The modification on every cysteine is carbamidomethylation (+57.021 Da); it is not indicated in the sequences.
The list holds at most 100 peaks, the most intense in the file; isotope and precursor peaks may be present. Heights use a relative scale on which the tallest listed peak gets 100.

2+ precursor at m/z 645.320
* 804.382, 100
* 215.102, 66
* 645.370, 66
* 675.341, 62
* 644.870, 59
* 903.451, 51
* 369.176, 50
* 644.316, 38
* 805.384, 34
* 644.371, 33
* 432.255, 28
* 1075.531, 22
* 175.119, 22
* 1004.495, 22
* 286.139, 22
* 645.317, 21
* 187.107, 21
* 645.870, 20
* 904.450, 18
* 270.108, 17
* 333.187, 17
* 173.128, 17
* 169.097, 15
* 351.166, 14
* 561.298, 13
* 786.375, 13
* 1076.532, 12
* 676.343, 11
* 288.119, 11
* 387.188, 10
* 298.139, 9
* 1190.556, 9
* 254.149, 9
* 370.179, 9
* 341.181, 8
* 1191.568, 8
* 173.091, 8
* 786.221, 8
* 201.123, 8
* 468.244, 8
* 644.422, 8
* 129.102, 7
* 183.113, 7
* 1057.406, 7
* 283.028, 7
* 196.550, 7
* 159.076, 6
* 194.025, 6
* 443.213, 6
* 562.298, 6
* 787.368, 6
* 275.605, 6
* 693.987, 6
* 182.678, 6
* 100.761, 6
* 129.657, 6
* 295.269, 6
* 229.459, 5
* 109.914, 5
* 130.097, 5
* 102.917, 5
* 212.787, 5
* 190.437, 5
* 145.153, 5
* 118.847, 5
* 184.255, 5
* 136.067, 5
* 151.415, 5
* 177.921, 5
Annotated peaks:
159.076  internal AS
173.091  internal AT
173.128  internal TV-CO
175.119  y1
183.113  internal TV-H2O
187.107  a2
201.123  internal TV
215.102  b2
270.108  internal DAT-H2O
286.139  b3
288.119  internal DAT
333.187  y3
369.176  b4-H2O
370.179  b4-H2O isotope
387.188  b4
432.255  y4
468.244  b5-H2O
561.298  y5
562.298  y5 isotope
645.317  parent++
675.341  y6
676.343  y6 isotope
786.375  y7-H2O
804.382  y7
805.384  y7 isotope
903.451  y8
904.450  y8 isotope
1004.495  y9
1075.531  y10
1076.532  y10 isotope
1190.556  y11
1191.568  y11 isotope
Best candidate: VDATVENEVASR
Certainty: 0.99
Modifications: none
Intensity explained: 63%
Bonds covered: 10 of 11
Organism: Sparus aurata

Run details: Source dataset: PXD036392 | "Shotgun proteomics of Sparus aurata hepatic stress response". The sample is from Sparus aurata. Sample conditions: material: liver; trial: hypoxia; time: 48 h. The digesting enzyme was trypsin. Note that the instrument was Q Exactive.